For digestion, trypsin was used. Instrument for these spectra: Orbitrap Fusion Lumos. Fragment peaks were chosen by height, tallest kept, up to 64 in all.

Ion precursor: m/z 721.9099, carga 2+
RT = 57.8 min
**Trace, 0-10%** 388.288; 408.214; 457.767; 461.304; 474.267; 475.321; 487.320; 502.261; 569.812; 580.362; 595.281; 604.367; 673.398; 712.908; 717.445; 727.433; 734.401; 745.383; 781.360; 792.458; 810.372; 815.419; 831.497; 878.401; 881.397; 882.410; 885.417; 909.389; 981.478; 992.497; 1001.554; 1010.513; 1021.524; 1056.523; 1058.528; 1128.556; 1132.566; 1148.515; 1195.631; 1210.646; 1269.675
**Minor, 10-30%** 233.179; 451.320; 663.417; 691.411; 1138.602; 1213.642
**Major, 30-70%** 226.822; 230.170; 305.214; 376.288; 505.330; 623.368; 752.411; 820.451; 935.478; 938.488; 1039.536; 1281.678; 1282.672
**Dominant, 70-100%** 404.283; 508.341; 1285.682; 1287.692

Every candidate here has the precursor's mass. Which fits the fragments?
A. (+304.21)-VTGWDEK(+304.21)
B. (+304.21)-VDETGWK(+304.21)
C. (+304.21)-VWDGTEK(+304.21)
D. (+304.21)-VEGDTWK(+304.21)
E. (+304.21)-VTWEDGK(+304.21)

Choice E ((+304.21)-VTWEDGK(+304.21)). Matched b and y ions by option: 7 for A, 4 for B, 5 for C, 4 for D and 12 for E.

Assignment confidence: high, 99%
Matched peaks: y2 (508.341), b1 (404.283), b5 (935.478), y6 (1039.536), a1 (376.288), b2 (505.330), cleaved tag (305.214), y3 (623.368), y4 (752.411), b4 (820.451), y5 (938.488), y1 (451.320), b3 (691.411), a3 (663.417), precursor-H2O 2+ (712.908), b3-H2O (673.398), b6 (992.497), b2-H2O (487.320), y6-H2O (1021.524), a4 (792.458), y4-H2O (734.401)